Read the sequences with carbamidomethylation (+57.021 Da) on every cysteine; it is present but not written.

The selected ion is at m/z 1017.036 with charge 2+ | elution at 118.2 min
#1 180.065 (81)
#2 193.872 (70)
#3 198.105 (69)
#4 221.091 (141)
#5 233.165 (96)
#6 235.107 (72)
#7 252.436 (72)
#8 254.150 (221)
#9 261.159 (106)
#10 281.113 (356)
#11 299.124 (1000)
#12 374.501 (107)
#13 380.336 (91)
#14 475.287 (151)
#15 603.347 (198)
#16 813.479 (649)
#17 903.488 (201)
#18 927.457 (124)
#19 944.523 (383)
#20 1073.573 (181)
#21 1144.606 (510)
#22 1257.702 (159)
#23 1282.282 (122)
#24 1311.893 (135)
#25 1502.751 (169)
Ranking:
#1 GTIFLDEIAEMPLQLQSK	weak
#2 GTIFLDEIAEMPIQLQSK	weak
Mass alone cannot separate the I and L versions.
Observed mass: 2032.057 Da
Matched peaks (top candidate):
- 475.287: y4
- 603.347: y5
- 813.479: y7
- 944.523: y8
- 1073.573: y9
- 1144.606: y10
- 1257.702: y11
- 254.150: b3-H2O
- 233.165: internal IF-CO
- 261.159: internal IF

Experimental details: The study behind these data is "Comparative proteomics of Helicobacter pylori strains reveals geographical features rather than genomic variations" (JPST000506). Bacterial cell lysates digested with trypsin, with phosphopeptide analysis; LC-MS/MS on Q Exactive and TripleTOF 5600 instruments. The sample: organism: Helicobacter pylori. Digestion of the proteins employed trypsin.